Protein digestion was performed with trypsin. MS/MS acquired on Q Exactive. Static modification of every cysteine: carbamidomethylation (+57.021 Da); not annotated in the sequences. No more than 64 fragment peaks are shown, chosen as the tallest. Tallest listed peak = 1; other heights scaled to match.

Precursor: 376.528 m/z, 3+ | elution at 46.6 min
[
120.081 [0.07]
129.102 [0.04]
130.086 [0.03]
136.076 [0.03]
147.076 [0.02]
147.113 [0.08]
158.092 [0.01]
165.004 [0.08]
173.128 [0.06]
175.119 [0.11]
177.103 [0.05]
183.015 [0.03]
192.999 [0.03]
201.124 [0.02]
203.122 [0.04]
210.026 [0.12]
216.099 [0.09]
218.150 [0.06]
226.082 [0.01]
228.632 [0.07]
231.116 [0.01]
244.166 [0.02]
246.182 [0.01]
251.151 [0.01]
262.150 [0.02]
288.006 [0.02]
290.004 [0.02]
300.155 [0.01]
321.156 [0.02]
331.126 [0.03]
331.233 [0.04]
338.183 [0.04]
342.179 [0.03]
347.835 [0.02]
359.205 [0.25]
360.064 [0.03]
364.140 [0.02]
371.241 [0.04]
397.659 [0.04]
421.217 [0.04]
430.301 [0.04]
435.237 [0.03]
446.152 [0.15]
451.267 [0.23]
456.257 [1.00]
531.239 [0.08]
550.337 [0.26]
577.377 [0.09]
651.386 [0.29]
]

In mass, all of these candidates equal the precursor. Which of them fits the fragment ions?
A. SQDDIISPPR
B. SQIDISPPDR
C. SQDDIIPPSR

Candidate C. The b and y ions that match come to 6 for A, 2 for B and 8 for C.

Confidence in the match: firm
Ion assignments:
456.257: y_4+
359.205: y_3+
446.152: b_4+
175.119: y_1+
216.099: b_2+
228.632: y_4++
331.126: b_3+
342.179: y_3-NH3+
262.150: y_2+
158.092: y_1-NH3+